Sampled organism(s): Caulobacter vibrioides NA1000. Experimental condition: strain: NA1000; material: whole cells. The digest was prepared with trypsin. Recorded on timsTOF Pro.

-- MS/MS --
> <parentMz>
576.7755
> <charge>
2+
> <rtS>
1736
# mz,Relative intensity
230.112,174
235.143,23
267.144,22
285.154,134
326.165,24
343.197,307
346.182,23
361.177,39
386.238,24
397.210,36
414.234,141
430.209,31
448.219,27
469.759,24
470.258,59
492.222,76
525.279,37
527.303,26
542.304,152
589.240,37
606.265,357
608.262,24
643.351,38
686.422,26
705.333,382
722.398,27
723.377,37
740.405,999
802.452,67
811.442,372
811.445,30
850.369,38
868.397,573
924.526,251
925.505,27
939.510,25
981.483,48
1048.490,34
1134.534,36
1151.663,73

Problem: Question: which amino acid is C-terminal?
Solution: Arginine, written R.

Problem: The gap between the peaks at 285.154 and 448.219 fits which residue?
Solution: It works out to 163.065, which fits tyrosine (Y) (residue mass 163.063).

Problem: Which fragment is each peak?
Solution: b3-18 = 267.144 | b3 = 285.154 | b4-18 = 430.209 | b4 = 448.219 | y4 = 492.222 | y5-17 = 589.240 | y5 = 606.265 | y6 = 705.333 | y7 = 868.397 | y8 = 981.483

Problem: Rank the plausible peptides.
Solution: NGLYVNMEGR, 99%